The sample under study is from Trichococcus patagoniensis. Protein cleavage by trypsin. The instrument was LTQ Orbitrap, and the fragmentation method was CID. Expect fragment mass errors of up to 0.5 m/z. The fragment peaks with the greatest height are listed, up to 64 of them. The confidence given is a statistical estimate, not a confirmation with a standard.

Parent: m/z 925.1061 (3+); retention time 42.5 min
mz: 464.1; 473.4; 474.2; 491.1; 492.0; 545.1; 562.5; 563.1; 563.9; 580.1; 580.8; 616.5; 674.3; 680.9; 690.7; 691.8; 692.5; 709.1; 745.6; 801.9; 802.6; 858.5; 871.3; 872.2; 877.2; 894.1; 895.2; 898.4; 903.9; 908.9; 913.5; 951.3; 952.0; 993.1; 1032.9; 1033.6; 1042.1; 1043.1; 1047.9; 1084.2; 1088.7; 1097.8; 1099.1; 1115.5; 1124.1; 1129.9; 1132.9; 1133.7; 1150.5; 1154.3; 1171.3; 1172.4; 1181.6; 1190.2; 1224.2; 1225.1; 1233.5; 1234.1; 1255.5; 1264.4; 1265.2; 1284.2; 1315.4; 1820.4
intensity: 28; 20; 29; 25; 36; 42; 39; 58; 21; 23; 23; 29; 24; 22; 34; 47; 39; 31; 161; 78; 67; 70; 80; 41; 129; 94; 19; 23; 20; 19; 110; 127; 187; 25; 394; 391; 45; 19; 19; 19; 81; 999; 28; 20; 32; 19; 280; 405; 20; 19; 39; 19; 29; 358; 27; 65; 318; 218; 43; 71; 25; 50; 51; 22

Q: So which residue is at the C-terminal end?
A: Residue: arginine (R).

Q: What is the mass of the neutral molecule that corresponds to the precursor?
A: Taking the proton mass 1.00728 off the m/z and then multiplying by 3 gives 2772.296 Da.

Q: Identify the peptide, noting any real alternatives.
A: SGYSNAEYDALIEEARTNVTDLDAR (0.99)

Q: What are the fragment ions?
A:
* 474.2 = y4
* 580.8 = y10²⁺
* 616.5 = y11²⁺ +A
* 680.9 = y12²⁺ +E
* 745.6 = y13²⁺ +E
* 801.9 = y14²⁺ +I
* 858.5 = y15²⁺ +L
* 894.1 = y16²⁺ +A
* 951.3 = y17²⁺ +D
* 1032.9 = y18²⁺ +Y
* 1097.8 = y19²⁺ +E
* 1132.9 = y20²⁺ +A
* 1190.2 = y21²⁺ +N
* 1233.5 = y22²⁺ +S
* 1315.4 = y23²⁺ +Y
* 580.1 = b6
* 1171.3 = b11
* 993.1 = b18²⁺
* 1150.5 = b21²⁺ +VTD
* 1088.7 = y19-H2O²⁺
* 1124.1 = y20-H2O²⁺
* 871.3 = y23-H2O³⁺
* 491.1 = b5-H2O
* 563.1 = b6-NH3
* 877.2 = y23³⁺ or b16-NH3²⁺
* 563.9 = b6-NH3 iso1
* 1172.4 = b11 iso1

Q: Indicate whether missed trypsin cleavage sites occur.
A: The count is 1, after R16.

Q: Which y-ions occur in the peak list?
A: y4, y10, y11, y12, y13, y14, y15, y16, y17, y18, y19, y20, y21, y22 and y23.

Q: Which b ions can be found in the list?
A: b6, b11, b18 and b21.

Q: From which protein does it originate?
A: Oligopeptide transport system substrate-binding protein (C8U37_10833, A0A2T5IKW5), residues 475 to 499.